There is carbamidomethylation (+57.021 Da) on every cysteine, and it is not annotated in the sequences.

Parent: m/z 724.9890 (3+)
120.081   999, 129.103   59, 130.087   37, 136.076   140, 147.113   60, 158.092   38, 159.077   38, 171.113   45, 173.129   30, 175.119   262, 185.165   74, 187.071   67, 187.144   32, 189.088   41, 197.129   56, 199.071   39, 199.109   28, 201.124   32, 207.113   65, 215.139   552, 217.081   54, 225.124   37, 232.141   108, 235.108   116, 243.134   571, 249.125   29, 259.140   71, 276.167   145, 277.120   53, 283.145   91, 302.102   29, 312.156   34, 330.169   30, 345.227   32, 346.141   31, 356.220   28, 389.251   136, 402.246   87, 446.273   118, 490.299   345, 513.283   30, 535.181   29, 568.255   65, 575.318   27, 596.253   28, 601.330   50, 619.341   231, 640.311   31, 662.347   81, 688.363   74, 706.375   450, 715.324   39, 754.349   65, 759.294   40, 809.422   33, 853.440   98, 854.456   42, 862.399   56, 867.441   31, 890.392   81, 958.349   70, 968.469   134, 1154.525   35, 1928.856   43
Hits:
1. IEIESFFEGEDFSETLTR plus an aluminium ion in place of three protons (+23.958 Da), site not determined (90%)
Precursor neutral mass: 2171.945 Da
Interpreted peaks: 175.119 y1, 276.167 y2, 389.251 y3, 490.299 y4, 619.341 y5, 706.375 y6, 853.440 y7, 968.469 y8, 1154.525 y10, 243.134 b2, 356.220 b3, 596.253 b5, 890.392 b7, 158.092 y1-NH3, 259.140 y2-NH3, 601.330 y5-H2O, 688.363 y6-H2O, 225.124 b2-H2O, 215.139 a2, 568.255 a5, 862.399 a7, 159.077 internal EG-CO, 187.071 internal EG, 189.088 internal SE-CO, 199.071 internal SE-H2O, 207.113 internal SF-CO, 217.081 internal SE, 235.108 internal SF, 249.125 internal FE-CO, 277.120 internal FE, 535.181 internal E[+23.9581]SFF, 120.081 immonium F

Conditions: The study's record names Spodoptera frugiperda and Trichoplusia ni. Conditions of this sample: strain: Sf21; material: cells; extract: tryptic peptides, high pH reversed-phase prefractionated; method: MaxQuant Andromeda peak list, HCD FTMS. The proteins underwent trypsin digestion. Fragments with a clear isotope pattern were recalculated as singly charged ions.